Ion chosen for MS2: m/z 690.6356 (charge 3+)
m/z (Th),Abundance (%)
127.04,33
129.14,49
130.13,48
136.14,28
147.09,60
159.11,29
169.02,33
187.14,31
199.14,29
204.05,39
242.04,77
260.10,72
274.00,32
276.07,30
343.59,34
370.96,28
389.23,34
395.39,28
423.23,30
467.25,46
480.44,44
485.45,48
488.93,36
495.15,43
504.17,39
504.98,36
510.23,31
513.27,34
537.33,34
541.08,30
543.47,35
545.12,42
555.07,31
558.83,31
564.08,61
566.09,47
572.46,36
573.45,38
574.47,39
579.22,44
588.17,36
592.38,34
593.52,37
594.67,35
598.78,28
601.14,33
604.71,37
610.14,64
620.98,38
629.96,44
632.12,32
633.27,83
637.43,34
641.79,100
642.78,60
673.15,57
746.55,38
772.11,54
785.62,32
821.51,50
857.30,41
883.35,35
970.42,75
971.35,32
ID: GSDAVS(ph)ETSSVSHIEDLEK
Estimated probability: 0.50
Other candidates: GSDAVSETS(ph)SVSHIEDLEK [0.15]; GSDAVSETSS(ph)VSHIEDLEK [0.15]; GSDAVSET(ph)SSVSHIEDLEK [0.10]
Source protein: Pyridoxal-dependent decarboxylase domain-containing protein 1 (Pdxdc1, Q99K01); Species: Mus musculus
Peak identities, assuming the first:
- y1+, 147.09
- b3+, 260.10
- y2+, 276.07
- y3+, 389.23
- y4+, 504.17
- y10++ or b6-H2O+, 579.22
- y5+, 633.27
- y12++, 673.15
- y6+, 746.55
- y7+, 883.35
- y8+, 970.42
- y8+ isotope, 971.35

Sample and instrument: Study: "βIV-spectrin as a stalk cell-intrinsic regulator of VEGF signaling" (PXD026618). The sample was sourced from Mus musculus. Sample details: material: endothelial cells; extract: phosphopeptide enrichment, Fe-NTA. Mass spectrometer used: Orbitrap Fusion Lumos. Fragment tolerance: 0.5 m/z.